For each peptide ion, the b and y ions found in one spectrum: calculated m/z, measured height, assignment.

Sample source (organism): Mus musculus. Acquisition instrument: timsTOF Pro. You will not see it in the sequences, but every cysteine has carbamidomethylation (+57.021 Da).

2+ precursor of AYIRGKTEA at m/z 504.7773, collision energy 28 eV
320.145: 35 "y3"
348.192: 51 "b3"
504.293: 40 "b4"
505.262: 100 "y5"
561.314: 16 "b5"
661.363: 46 "y6"
689.409: 99 "b6"
774.447: 34 "y7"
790.457: 58 "b7"
919.500: 29 "b8"
937.510: 30 "y8"

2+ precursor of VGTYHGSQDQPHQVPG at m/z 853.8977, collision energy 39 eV
400.219: 82 "y4"
537.278: 57 "y5"
558.267: 66 "b5"
615.289: 21 "b6"
634.331: 100 "y6"
702.321: 17 "b7"
762.389: 15 "y7"
830.379: 50 "b8"
877.416: 45 "y8"
945.406: 39 "b9"
1073.465: 42 "b10"
1092.507: 15 "y10"

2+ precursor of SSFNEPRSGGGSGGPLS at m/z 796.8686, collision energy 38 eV
316.187: 99 "y3"
373.208: 44 "y4"
436.183: 42 "b4"
565.225: 42 "b5"
574.283: 67 "y7"
688.326: 100 "y9"
775.358: 58 "y10"
905.411: 11 "b8"
1028.512: 74 "y12"

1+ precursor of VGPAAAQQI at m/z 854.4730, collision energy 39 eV
388.219: 40 "y3"
396.224: 33 "b5"
459.256: 43 "y4"
467.261: 50 "b6"
530.293: 26 "y5"
595.320: 39 "b7"
601.330: 34 "y6"
698.383: 63 "y7"
723.378: 100 "b8"
755.405: 22 "y8"

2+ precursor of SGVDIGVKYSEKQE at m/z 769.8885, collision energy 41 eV
359.156: 19 "b4"
404.214: 43 "y3"
472.240: 100 "b5"
529.262: 49 "b6"
620.289: 68 "y5"
628.330: 55 "b7"
756.425: 37 "b8"
783.352: 40 "y6"
911.447: 32 "y7"
1010.515: 23 "y8"
1067.537: 38 "y9"

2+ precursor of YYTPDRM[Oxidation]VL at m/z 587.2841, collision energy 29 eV
327.134: 82 "b2"
428.182: 64 "b3"
534.307: 31 "y4"
746.387: 100 "y6"
796.362: 9 "b6"
847.434: 100 "y7"
943.398: 38 "b7"
1010.498: 14 "y8"
1042.466: 23 "b8"

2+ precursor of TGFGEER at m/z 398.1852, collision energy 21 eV
363.166: 60 "b4"
433.204: 28 "y3"
490.226: 74 "y4"
637.294: 79 "y5"
694.315: 100 "y6"

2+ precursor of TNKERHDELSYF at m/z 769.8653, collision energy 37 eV
329.150: 21 "y2"
344.193: 45 "b3"
416.182: 100 "y3"
473.235: 48 "b4"
529.266: 50 "y4"
629.337: 48 "b5"
766.395: 29 "b6"
881.422: 96 "b7"
1010.465: 66 "b8"